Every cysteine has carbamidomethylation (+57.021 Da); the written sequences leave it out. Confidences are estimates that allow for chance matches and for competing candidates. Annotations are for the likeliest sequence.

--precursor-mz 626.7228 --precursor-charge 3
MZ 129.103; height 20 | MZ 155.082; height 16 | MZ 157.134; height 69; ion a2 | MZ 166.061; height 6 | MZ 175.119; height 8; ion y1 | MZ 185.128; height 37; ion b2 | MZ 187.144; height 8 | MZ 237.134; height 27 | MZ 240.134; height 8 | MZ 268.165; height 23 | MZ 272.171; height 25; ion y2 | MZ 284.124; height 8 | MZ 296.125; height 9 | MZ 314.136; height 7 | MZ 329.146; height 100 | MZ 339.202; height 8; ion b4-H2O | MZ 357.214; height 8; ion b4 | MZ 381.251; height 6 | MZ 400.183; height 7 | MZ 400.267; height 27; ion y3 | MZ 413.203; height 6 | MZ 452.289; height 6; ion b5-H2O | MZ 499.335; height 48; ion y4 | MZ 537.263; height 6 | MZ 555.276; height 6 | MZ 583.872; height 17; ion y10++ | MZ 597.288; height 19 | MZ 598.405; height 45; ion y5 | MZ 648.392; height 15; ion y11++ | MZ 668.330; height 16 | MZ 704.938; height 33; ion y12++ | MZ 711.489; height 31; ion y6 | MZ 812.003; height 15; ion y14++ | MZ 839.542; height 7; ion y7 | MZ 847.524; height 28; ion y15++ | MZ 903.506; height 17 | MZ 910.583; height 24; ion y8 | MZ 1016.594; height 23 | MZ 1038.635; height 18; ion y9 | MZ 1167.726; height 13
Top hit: AIATLIEKQAQIVVKPR (very strong)
Calculated mass: 1877.1462 Da | Backbone bonds with an ion: 15 of 16 | Protein match: Coiled-coil domain-containing protein 43 (CCDC43, Q96MW1) | Protein positions: 102-118 | Residues whose order the peaks leave open: A1-I2

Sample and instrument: The material is from Homo sapiens. Fragmentation method: HCD.